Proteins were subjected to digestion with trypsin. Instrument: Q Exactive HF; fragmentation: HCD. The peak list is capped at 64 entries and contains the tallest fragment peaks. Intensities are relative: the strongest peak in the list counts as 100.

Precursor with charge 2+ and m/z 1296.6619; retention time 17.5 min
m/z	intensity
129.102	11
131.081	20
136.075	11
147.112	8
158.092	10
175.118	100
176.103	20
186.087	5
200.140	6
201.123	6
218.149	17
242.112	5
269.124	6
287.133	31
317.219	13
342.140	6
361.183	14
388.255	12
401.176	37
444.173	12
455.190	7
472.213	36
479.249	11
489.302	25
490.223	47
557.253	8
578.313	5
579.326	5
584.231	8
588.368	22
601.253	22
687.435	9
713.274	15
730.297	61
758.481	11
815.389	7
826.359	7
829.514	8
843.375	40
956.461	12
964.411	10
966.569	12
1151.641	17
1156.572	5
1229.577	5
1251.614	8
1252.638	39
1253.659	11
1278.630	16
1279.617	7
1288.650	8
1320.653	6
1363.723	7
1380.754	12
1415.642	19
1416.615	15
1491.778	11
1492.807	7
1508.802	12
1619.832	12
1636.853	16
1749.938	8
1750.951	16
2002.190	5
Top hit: (cam)-TQNAEEIIQQQTGGAHAAVVTAVAK
Certainty: 40%
Neutral mass: 2591.309 Da
Annotated peaks: y1+ +K 147.112, y2+ +A 218.149, y3+ +V 317.219, y4+ +A 388.255, y5+ +T 489.302, y6+ +V 588.368, y7+ +V 687.435, y8+ +A 758.481, y9+ +A 829.514, y10+ +H 966.569, y13+ +GGA 1151.641, y15+ +QT 1380.754, y16+ +Q 1508.802, y17+ +Q 1636.853, y18+ +I 1749.938, b2+ +(cam)-TQ 287.133, b3+ +N 401.176, b4+ +A 472.213, b5+ +E 601.253, b6+ +E 730.297, b7+ +I 843.375, b8+ +I 956.461, y1-H2O+ 129.102, y2-H2O+ 200.140, y2-NH3+ 201.123, y15-NH3+ 1363.723, y16-NH3+ 1491.778, y17-NH3+ 1619.832, b2-H2O+ 269.124, b4-NH3+ 455.190, b5-NH3+ 584.231, b6-NH3+ 713.274, b7-NH3+ 826.359, a1+ 131.081, a7+ 815.389, int NA-CO 158.092, int NA 186.087, int NAEE 444.173, y18+ M+1 1750.951